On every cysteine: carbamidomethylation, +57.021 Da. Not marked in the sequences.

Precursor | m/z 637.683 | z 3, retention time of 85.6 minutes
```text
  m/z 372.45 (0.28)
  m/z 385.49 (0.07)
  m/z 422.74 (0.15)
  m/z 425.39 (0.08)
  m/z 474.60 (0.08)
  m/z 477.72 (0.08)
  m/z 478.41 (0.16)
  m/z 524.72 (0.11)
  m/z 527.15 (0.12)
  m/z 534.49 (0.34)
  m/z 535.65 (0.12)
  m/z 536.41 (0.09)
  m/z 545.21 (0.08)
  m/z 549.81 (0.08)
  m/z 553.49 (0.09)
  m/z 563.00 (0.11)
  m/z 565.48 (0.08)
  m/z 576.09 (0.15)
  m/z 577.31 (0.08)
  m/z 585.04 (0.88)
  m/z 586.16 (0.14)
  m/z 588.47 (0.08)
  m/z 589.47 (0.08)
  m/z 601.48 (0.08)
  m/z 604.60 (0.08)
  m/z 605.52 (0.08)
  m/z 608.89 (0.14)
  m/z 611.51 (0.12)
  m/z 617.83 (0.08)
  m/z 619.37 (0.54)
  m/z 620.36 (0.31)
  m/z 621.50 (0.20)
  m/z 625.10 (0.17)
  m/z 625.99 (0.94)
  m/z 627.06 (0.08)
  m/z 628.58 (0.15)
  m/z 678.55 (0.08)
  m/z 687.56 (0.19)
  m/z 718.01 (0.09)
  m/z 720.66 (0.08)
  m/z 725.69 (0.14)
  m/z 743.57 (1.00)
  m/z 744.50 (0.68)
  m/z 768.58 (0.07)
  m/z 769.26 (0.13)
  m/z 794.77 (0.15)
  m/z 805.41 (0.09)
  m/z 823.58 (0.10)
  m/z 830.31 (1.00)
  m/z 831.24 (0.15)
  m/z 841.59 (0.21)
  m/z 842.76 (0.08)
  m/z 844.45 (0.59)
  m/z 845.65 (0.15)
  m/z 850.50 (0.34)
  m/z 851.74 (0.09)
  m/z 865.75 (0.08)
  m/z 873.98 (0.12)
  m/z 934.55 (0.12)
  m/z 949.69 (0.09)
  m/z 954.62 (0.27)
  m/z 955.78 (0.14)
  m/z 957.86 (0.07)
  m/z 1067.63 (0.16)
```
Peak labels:
y6(2+): 372.45
y3: 385.49
b10(2+): 534.49
b6: 565.48
b11-18(2+): 576.09
b11(2+): 585.04
y10(2+): 617.83
b7: 678.55
y6: 743.57
b8: 841.59
b8 iso1: 842.76
y7: 844.45
b9: 954.62
b9 iso1: 955.78
y8: 957.86
b10: 1067.63
Hits:
* FSATSALYILTPFNPLR (prob. 0.45)
* FSATSALYILTPFNPIR (prob. 0.45)

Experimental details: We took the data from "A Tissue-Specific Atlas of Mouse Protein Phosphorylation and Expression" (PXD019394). The sample was taken from Mus musculus. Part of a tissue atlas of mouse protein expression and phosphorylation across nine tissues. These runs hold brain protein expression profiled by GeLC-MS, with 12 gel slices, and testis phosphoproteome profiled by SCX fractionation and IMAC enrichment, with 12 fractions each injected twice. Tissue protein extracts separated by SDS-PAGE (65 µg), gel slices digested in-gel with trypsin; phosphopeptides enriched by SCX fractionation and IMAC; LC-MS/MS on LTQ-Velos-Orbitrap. The protease used was trypsin. The fragments were produced by CID. Fragments were measured at unit resolution, so match them within 0.5 m/z.